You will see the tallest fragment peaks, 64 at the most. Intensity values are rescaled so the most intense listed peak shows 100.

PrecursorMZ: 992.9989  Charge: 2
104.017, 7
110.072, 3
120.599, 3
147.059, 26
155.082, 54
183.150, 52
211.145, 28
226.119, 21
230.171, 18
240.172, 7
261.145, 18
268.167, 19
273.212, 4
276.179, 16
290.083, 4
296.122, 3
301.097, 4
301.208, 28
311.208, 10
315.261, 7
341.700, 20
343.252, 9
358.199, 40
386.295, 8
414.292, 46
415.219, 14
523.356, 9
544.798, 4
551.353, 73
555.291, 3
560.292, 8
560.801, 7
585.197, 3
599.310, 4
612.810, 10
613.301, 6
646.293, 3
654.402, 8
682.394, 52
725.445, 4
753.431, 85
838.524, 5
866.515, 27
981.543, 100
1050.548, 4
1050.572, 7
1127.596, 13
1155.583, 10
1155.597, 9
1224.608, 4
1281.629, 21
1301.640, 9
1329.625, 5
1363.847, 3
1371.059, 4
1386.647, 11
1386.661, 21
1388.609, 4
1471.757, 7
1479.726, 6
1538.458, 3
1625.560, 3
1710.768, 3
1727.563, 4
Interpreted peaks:
261.15  y2 +LE
358.20  y3 +P
415.22  y4 +G
301.21  b1 +(tmt)-A
414.29  b2 +I
551.35  b3 +H
682.39  b4 +M
753.43  b5 +A
866.52  b6 +L
981.54  b7 +D
1155.58  b8 +C(pam)
1329.63  b9 +C(pam)
1386.65  b10 +G
273.21  a1
386.30  a2
523.36  a3
654.40  a4
838.52  a6
1127.60  a8
1301.64  a9
155.08  GP internal
183.15  PL-CO internal
211.15  PL internal
226.12  AGP internal
268.17  GPL internal
290.08  DC(pam) internal
110.07  imm H
230.17  tag ion
Ranking:
- (tmt)-AIHMALDC(pam)C(pam)GIAGPLE: confident
Mods: a TMT 6/10/11-plex tag on the N-terminus, propionamide on C8 and propionamide on C9
Monoisotopic mass: 1983.9783 Da
Mass error: +2.5 ppm
Matched intensity: 74%
Cleavages seen: 13 of 15
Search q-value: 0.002
From protein: CD9 antigen (Cd9, P40240)
Position in protein: 143-158
Taxon: Mus musculus
Precursor neutral mass: 1983.983 Da
Cleavage: one end was not made by the enzyme

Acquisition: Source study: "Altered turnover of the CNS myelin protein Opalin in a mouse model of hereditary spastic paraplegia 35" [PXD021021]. The sample originates from Mus musculus. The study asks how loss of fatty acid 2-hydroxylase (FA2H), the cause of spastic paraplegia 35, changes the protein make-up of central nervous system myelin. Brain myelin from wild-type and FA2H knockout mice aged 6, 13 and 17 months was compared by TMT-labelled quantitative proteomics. Experimental condition: material: brain myelin; mixed conditions: wild type and FA2H knockout at 6, 13 and 17 months. The digestion used trypsin. These spectra were measured on LTQ Orbitrap Velos. The peak lists were processed by MaxQuant, which moves fragments of known charge to their 1+ m/z.